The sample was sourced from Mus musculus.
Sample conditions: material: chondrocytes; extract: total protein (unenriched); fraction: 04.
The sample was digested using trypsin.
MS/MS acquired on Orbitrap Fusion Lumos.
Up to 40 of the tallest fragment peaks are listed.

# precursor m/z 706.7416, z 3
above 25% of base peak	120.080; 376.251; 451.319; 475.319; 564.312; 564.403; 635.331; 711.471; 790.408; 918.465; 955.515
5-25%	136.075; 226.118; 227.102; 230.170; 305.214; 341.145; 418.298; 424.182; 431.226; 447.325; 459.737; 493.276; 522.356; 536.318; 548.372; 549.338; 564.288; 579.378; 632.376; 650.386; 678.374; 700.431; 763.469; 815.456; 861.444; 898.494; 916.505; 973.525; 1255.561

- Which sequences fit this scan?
  (+304.21)-AVPQDTGFSSLFLK(+304.21), firm, 99%

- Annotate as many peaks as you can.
    475.319 b2
  451.319 y1
  564.403 y2
  120.080 Imm-F
  711.471 y3
  955.515 b7-H2O
  376.251 b1
  973.525 b7
  305.214 whole tag
  700.431 b4
  341.145 int PQD
  815.456 b5
  898.494 b6-H2O
  226.118 int PQ
  447.325 a2
  916.505 b6

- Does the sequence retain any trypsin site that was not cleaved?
  None were missed.

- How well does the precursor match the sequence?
  Taking 706.7412 as the calculated m/z, the error equals +0.6 ppm.

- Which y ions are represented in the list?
  y1, y2 and y3.

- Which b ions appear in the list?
  b1, b2, b4, b5, b6 and b7.